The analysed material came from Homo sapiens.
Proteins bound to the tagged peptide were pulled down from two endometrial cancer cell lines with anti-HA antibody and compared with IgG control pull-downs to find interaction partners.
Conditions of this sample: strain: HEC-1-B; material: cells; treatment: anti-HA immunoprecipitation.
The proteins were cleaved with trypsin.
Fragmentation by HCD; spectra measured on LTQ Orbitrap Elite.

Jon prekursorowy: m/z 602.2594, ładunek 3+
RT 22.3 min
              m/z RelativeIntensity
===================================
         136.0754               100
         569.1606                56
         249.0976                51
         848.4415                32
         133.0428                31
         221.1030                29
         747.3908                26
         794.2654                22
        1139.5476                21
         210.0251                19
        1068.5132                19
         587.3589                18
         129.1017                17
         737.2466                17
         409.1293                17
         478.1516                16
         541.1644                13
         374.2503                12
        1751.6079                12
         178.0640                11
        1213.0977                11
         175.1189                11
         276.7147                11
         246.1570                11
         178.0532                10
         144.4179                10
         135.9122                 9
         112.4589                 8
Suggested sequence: (-17.03)-QHC(+57.02)C(+57.02)PAGYTC(+57.02)NVKAR
Confidence in the match: very high
Modified residues: cyclisation to pyroglutamate on the N-terminus, carbamidomethylation on C3, carbamidomethylation on C4 and carbamidomethylation on C10
Bond coverage: 12 of 14
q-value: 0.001
Source protein: Progranulin (GRN, P28799)
Protein positions: 479-493
Organism: Homo sapiens
Precursor neutral mass: 1803.756 Da
Order not shown by the fragments: Q1-H2, N11-V12
Fragment assignments: 133.0428 [C(cam) immonium]; 136.0754 [Y immonium]; 175.1189 [y1]; 221.1030 [a2]; 246.1570 [y2]; 249.0976 [b2]; 374.2503 [y3]; 409.1293 [b3]; 541.1644 [a4]; 569.1606 [b4]; 587.3589 [y5]; 737.2466 [b6]; 747.3908 [y6]; 794.2654 [b7]; 848.4415 [y7]; 1068.5132 [y9]; 1139.5476 [y10]